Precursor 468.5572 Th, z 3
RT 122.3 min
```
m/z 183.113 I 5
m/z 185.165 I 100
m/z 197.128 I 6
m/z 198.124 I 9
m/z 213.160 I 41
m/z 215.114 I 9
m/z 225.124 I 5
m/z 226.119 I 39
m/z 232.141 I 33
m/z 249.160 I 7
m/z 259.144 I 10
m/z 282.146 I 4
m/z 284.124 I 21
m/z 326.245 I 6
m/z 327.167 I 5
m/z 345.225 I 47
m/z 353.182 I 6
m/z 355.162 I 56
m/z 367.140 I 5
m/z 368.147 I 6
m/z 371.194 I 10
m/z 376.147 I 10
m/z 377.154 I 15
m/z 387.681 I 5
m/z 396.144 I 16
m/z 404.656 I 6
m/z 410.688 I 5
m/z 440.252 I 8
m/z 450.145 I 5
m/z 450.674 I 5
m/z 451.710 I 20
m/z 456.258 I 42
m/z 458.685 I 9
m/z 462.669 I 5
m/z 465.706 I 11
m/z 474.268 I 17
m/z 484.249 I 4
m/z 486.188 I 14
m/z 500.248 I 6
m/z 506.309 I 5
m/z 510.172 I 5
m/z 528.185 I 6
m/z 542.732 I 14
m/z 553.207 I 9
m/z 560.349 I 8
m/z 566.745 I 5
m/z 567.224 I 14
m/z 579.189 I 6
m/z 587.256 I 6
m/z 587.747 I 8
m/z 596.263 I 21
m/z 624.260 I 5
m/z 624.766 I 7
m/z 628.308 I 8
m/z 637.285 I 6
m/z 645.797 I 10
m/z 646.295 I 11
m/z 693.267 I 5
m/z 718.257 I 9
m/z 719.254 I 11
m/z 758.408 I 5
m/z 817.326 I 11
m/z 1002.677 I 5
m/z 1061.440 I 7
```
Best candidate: LVLYYPQEIGR and an iron(III) ion in place of three protons (+52.911 Da), position not fixed by the fragments [90%]
From protein: Peroxiredoxin (CT1747, Q8KBN8)
Species: Chlorobaculum tepidum
Explained peaks: 185.165 a2, 345.225 y3, 213.160 b2, 232.141 y2, 215.114 y2-NH3, 587.747 y9-NH3^2, 326.245 b3, 587.256 y9-H2O^2

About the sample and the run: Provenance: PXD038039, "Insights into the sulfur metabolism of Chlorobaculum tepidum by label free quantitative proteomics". The origin of the sample is Chlorobaculum tepidum TLS. The digest was prepared with trypsin. Precursors were fragmented using HCD.